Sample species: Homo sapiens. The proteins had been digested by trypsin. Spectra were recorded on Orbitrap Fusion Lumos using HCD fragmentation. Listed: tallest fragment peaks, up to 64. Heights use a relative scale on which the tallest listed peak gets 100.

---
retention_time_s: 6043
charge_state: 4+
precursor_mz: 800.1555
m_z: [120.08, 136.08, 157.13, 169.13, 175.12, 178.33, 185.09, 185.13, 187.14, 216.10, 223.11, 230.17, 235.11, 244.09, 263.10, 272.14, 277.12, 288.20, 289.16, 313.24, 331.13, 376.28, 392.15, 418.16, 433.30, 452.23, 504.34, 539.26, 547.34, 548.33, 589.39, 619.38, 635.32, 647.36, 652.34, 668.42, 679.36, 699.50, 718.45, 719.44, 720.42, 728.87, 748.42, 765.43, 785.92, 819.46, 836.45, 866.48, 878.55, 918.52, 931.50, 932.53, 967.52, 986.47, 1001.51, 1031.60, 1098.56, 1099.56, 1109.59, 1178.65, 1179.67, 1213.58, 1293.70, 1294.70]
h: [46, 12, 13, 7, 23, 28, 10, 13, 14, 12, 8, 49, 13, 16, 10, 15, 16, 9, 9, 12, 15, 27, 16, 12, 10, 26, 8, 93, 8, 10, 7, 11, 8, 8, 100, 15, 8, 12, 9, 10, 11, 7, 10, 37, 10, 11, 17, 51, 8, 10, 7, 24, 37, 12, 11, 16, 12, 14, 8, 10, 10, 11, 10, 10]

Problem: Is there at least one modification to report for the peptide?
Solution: Yes - a TMT 6/10/11-plex tag on K6.

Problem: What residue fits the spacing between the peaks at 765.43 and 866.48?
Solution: It works out to 101.05, which fits threonine (T) (residue mass 101.05).

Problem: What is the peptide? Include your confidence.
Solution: IAENFK[TMT6plex]VFDFELSSQDMTTLLSYNR
Confidence: almost certain, 99%

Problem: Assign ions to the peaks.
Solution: 175.12 = y1+ +R | 289.16 = y2+ +N | 452.23 = y3+ +Y | 539.26 = y4+ +S | 652.34 = y5+ +L | 765.43 = y6+ +L | 866.48 = y7+ +T | 967.52 = y8+ +T | 1098.56 = y9+ +M | 1213.58 = y10+ +D | 185.13 = b2+ +IA | 932.53 = b6+ | 1031.60 = b7+ +V | 1293.70 = b9+ +FD | 647.36 = b9++ | 272.14 = y2-NH3+ | 635.32 = y5-NH3+ | 157.13 = a2+ | 216.10 = int. SQ | 235.11 = int. FD-CO | 244.09 = int. EN | 263.10 = int. FD | 277.12 = int. FE | 331.13 = int. SQD | 392.15 = int. DFE | 619.38 = int. NFK[TMT6plex] | 748.42 = int. ENFK[TMT6plex] | 120.08 = imm F | 136.08 = imm Y | 230.17 = tag ion | 1099.56 = y9+ isotope | 1294.70 = b9+ isotope

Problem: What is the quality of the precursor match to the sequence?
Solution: The theoretical m/z is 800.1561, which gives an error of -0.8 ppm.